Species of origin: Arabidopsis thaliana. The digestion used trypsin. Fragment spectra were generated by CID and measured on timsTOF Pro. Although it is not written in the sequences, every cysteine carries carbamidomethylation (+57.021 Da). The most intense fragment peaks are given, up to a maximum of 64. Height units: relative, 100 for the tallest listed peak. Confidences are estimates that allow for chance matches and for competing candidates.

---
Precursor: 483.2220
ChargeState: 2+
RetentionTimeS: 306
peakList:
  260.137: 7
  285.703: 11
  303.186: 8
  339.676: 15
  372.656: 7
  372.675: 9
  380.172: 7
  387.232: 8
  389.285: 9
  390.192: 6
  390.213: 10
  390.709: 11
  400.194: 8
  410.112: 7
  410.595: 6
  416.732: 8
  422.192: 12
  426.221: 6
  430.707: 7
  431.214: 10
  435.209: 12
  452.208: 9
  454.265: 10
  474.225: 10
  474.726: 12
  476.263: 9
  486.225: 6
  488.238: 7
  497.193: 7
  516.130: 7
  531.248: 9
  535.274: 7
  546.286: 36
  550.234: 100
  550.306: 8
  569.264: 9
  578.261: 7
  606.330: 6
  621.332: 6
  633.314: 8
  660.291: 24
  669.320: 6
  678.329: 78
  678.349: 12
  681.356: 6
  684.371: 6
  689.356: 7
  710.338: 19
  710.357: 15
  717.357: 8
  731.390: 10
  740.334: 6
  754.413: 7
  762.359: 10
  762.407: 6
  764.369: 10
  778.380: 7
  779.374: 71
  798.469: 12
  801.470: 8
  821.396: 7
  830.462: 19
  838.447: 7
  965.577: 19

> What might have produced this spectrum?
DATKDEMR 98%

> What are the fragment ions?
390.192 y6++
435.209 y3
474.225 precursor-H2O++
474.726 precursor-H2O++ 13C
531.248 b5
550.234 y4
660.291 b6
678.329 y5
762.359 y6-NH3
779.374 y6

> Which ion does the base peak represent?
mz=550.234; ion=y4; description=the last 4 residues (DEMR), charge 1+